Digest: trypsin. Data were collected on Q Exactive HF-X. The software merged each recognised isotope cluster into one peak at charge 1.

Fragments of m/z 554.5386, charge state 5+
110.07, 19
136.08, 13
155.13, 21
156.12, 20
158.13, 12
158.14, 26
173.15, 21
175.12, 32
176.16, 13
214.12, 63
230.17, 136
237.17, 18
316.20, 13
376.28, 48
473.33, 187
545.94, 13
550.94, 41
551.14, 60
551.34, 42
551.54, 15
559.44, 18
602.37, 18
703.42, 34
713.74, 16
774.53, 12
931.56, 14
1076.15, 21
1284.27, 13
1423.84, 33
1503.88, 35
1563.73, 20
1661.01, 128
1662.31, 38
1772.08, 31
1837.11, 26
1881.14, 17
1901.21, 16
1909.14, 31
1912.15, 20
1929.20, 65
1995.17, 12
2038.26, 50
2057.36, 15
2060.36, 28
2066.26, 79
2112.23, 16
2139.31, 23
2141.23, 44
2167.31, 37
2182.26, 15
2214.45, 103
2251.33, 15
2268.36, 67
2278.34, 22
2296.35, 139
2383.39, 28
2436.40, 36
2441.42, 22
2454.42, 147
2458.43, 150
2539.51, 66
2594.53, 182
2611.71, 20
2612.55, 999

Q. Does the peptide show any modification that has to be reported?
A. Yes. Modification entry: a TMT 6/10/11-plex tag on the N-terminus, a TMT 6/10/11-plex tag on K1, a TMT 6/10/11-plex tag on K6, a TMT 6/10/11-plex tag on K8 and a TMT 6/10/11-plex tag on K14.

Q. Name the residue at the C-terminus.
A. The residue is lysine (K).

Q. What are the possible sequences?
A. (+229.16)-K(+229.16)SQEGK(+229.16)PK(+229.16)EHTEPK(+229.16)
Match confidence: 99%

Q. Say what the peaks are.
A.
y2	473.33
b12	2296.35
cleaved tag	230.17
b10	2066.26
a12	2268.36
b9	1929.20
parent-NH3^5	551.14
a10	2038.26
y1	376.28
parent-NH3^5 isotope	551.34
parent-H2O^5	550.94
b11	2167.31
y4	703.42
y8	1423.84
a11	2139.31
b12-H2O	2278.34
H immonium	110.07
y3	602.37
a1	559.44
y2++	237.17
a9	1901.21
parent-NH3^5 2nd isotope	551.54
y13	2182.26
b4	931.56
a3	774.53

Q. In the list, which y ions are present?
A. y1, y2, y3, y4, y8 and y13.

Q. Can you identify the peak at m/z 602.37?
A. m/z 602.37, ion y3, the last 3 residues (EPK), charge 1+.

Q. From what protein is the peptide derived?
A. Calpastatin (CAST, P20810), residues 51 to 64.